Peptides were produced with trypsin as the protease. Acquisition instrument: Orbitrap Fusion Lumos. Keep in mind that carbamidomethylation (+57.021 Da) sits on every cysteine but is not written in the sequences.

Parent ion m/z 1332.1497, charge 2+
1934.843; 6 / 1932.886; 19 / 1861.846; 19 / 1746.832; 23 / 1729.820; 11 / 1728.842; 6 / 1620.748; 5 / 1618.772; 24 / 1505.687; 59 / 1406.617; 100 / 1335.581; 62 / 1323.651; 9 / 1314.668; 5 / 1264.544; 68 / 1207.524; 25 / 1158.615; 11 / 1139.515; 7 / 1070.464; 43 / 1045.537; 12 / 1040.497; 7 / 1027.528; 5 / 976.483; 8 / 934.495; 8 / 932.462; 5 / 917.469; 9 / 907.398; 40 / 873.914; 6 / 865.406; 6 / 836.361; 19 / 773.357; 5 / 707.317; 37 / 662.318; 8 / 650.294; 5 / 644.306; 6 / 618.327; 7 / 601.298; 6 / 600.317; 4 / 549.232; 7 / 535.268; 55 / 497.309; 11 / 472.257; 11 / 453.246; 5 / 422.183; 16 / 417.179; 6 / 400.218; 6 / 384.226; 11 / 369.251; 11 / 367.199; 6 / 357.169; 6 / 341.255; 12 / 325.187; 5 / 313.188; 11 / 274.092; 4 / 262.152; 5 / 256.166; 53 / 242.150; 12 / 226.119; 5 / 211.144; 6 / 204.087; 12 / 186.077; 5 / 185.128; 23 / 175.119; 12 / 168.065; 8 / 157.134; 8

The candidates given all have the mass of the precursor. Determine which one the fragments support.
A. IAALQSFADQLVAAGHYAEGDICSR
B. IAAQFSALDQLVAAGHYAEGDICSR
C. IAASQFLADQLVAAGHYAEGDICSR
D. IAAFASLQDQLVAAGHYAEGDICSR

A: IAALQSFADQLVAAGHYAEGDICSR.

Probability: 99%
Peak annotations: 157.134 a2, 175.119 y1, 185.128 b2, 242.150 internal LQ, 256.166 b3, 262.152 y2, 313.188 internal ALQ, 341.255 a4, 369.251 b4, 384.226 internal AALQ, 400.218 internal ALQS, 422.183 y3, 497.309 b5, 535.268 y4, 650.294 y5, 707.317 y6, 836.361 y7, 865.406 y16-NH3^2+, 873.914 y16^2+, 907.398 y8, 917.469 b9, 1027.528 b10-H2O, 1040.497 y19^2+, 1045.537 b10, 1070.464 y9, 1139.515 y21-NH3^2+, 1158.615 b11, 1207.524 y10, 1264.544 y11, 1323.651 precursor-NH3^2+, 1335.581 y12, 1406.617 y13, 1505.687 y14, 1618.772 y15, 1729.820 y16-NH3, 1746.832 y16, 1861.846 y17, 1932.886 y18